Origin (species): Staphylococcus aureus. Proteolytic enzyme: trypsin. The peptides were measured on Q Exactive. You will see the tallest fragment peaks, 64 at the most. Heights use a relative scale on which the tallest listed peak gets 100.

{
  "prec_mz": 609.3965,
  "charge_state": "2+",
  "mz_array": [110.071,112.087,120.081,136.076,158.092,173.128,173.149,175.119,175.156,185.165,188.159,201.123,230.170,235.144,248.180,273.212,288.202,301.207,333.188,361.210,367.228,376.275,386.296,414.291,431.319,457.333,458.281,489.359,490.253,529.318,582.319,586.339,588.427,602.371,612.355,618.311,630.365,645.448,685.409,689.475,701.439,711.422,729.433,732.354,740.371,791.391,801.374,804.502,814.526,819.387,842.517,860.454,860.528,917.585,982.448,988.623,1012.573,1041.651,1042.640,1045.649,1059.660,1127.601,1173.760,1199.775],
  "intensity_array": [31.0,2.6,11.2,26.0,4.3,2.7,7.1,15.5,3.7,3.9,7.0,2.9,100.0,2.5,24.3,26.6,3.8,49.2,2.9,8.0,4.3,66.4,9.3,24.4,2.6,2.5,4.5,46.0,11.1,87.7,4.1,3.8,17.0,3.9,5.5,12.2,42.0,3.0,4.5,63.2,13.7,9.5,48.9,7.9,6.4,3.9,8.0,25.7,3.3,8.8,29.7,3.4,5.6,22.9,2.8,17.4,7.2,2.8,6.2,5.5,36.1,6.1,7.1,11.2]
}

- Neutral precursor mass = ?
  1216.778 Da, found by subtracting 1.00728 from the m/z and multiplying the difference by 2.

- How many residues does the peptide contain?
  The peptide is 7 residues long.

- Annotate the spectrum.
  376.275: y1, 489.359: y2, 588.427: y3, 689.475: y4, 804.502: y5, 917.585: y6, 301.207: b1, 414.291: b2, 529.318: b3, 630.365: b4, 729.433: b5, 842.517: b6, 612.355: b4-18, 711.422: b5-18, 273.212: a1, 386.296: a2, 602.371: a4, 701.439: a5, 814.526: a6, 173.128: internal TV-28, 201.123: internal TV, 230.170: whole tag

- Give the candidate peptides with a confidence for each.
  {"[TMT6plex]-ALDTVIK[TMT6plex]": 0.99}